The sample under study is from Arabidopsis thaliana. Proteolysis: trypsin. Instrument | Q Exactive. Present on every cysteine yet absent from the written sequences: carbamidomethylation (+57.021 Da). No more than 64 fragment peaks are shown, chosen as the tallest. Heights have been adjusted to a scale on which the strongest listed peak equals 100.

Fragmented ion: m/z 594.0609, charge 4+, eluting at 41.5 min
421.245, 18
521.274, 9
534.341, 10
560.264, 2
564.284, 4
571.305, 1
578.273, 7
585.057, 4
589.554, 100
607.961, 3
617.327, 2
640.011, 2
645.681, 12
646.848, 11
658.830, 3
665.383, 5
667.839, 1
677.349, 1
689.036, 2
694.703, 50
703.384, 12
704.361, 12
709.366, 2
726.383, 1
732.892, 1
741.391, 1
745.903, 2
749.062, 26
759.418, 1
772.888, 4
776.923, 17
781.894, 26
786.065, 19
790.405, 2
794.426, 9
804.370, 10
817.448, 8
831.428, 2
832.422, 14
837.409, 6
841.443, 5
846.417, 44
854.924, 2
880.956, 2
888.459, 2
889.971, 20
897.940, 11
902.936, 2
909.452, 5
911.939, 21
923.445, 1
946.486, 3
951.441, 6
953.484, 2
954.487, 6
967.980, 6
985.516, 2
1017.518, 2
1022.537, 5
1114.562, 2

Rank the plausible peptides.
QYFRPEFLNRLDEMIVFR
Confidence: confident, 99%

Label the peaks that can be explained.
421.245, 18 unassigned
521.274, 9 unassigned
534.341, 10 y4
560.264, 2 unassigned
564.284, 4 unassigned
571.305, 1 unassigned
578.273, 7 b4-NH3
585.057, 4 unassigned
589.554, 100 prec-H2O 4+
607.961, 3 unassigned
617.327, 2 unassigned
640.011, 2 unassigned
645.681, 12 y15 3+
646.848, 11 y10 2+
658.830, 3 unassigned
665.383, 5 y5
667.839, 1 b10-NH3 2+
677.349, 1 unassigned
689.036, 2 unassigned
694.703, 50 y16 3+
703.384, 12 y11 2+
704.361, 12 unassigned
709.366, 2 unassigned
726.383, 1 unassigned
732.892, 1 b11 2+
741.391, 1 unassigned
745.903, 2 unassigned
749.062, 26 y17 3+
759.418, 1 unassigned
772.888, 4 unassigned
776.923, 17 y12 2+
781.894, 26 b12-NH3 2+
786.065, 19 unassigned
790.405, 2 b12 2+
794.426, 9 y6
804.370, 10 b6-NH3
817.448, 8 unassigned
831.428, 2 unassigned
832.422, 14 unassigned
837.409, 6 unassigned
841.443, 5 y13 2+
846.417, 44 b13-NH3 2+
854.924, 2 b13 2+
880.956, 2 y14-H2O 2+
888.459, 2 unassigned
889.971, 20 y14 2+
897.940, 11 unassigned
902.936, 2 unassigned
909.452, 5 y7
911.939, 21 b14-NH3 2+
923.445, 1 unassigned
946.486, 3 unassigned
951.441, 6 b7-NH3
953.484, 2 unassigned
954.487, 6 unassigned
967.980, 6 b15-H2O 2+
985.516, 2 unassigned
1017.518, 2 b16-H2O 2+
1022.537, 5 y8
1114.562, 2 y17-NH3 2+

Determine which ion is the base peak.
m/z 589.554: prec-H2O 4+, the whole peptide after loss of water.

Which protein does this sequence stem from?
Chaperone protein ClpC1, chloroplastic (CLPC1, Q9FI56), residues 798 to 815; it is shared, with other genes numbering 5.

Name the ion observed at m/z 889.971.
Peak m/z 889.971 -> y14 2+: the last 14 residues (PEFLNRLDEMIVFR), charge 2+.

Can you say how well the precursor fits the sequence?
That is an error of +1.9 ppm, since the calculated m/z is 594.0598.